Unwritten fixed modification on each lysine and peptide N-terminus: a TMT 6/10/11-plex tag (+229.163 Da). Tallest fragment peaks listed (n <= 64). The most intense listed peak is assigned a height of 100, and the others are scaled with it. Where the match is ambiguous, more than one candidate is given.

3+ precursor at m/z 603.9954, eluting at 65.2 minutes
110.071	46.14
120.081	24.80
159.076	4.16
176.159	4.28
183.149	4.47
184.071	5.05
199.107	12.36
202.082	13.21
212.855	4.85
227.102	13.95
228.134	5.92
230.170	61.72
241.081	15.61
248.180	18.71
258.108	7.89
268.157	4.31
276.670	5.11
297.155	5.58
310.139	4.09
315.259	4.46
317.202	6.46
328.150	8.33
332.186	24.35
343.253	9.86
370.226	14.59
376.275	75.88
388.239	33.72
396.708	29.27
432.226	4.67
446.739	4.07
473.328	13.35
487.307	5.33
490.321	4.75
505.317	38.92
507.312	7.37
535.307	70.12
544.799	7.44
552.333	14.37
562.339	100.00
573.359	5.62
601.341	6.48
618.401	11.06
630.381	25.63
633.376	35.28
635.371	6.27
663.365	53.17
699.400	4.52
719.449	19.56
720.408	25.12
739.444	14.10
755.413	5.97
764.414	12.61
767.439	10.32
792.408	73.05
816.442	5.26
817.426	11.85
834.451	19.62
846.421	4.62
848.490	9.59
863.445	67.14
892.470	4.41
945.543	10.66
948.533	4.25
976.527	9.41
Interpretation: SAFQEALNSAGEK (0.99)
Modified residues: only the fixed ones
Theoretical neutral mass: 1808.9674 Da
Precursor error: -1.7 ppm
Share of listed intensity explained: 67%
Bonds covered: 12 of 12
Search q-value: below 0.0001
Neutral mass: 1808.964 Da
Order not shown by the fragments: none
Explained peaks:
imm. F: 120.081
internal-SA: 159.076
internal-NS-H2O: 184.071
internal-NS: 202.082
internal-LN: 228.134
tag ion: 230.170
internal-QE: 258.108
b1: 317.202
b2-H2O: 370.226
y1: 376.275
b2: 388.239
y2-H2O: 487.307
y2: 505.317
a3: 507.312
b3: 535.307
y3: 562.339
y4: 633.376
a4: 635.371
b4: 663.365
y5: 720.408
a5: 764.414
b5: 792.408
y6-H2O: 816.442
y6-NH3: 817.426
y6: 834.451
b6-NH3: 846.421
b6: 863.445
a7: 948.533
b7: 976.527

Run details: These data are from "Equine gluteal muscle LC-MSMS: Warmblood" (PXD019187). The biological material was derived from Equus caballus. Digest: trypsin. Measured on Q Exactive HF.